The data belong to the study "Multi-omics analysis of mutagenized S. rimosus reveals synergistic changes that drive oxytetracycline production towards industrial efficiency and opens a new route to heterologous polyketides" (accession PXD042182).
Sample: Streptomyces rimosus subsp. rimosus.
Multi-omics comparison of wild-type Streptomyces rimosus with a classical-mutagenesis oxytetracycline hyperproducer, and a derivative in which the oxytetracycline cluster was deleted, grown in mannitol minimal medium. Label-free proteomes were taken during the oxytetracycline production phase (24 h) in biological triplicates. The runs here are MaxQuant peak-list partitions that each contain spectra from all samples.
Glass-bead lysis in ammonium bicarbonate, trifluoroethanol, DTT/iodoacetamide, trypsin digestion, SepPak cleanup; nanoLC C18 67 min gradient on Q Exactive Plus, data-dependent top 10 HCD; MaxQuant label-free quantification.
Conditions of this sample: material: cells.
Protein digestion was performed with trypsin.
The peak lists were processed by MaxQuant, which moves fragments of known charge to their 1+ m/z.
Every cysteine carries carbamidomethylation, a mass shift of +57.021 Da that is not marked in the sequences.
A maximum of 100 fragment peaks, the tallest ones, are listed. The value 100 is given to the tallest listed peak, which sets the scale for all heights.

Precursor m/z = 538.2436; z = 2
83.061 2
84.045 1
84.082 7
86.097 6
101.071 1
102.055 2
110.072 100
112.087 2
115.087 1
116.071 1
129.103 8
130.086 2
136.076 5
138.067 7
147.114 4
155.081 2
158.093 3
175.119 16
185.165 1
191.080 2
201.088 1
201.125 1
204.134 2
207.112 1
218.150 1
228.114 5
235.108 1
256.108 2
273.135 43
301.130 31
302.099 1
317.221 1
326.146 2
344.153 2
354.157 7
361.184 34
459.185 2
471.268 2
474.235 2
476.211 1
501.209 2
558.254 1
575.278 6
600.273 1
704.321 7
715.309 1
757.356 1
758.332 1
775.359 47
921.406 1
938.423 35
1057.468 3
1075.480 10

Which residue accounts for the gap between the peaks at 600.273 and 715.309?
A difference of 115.036 is observed; it matches aspartate (D), residue mass 115.027.

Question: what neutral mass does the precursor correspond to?
It comes to 1074.473 Da, via (m/z − 1.00728) × 2.

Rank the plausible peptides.
HYAEVDGER (confident, 99%)

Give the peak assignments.
84.045 immonium E-H2O, 102.055 immonium E, 110.072 immonium H, 112.087 immonium R-NH3, 136.076 immonium Y, 158.093 y1-NH3, 175.119 y1, 201.088 int(AE), 207.112 int(YA-CO), 235.108 int(YA), 273.135 a2, 301.130 b2, 302.099 int(DGE), 354.157 b3-H2O, 361.184 y3, 459.185 y4-NH3, 476.211 y4, 501.209 b4, 558.254 y5-NH3, 575.278 y5, 600.273 b5, 704.321 y6, 715.309 b6, 757.356 y7-H2O, 758.332 y7-NH3, 775.359 y7, 921.406 y8-NH3, 938.423 y8, 1075.480 precursor

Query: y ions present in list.
y1, y3, y4, y5, y6, y7 and y8.

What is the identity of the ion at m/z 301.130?
The ion observed at m/z 301.130 is b2. It represents the first 2 residues (HY), charge 1+.

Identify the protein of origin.
Acetylglutamate kinase (argB, A0ABY3ZAL0), residues 139 to 147.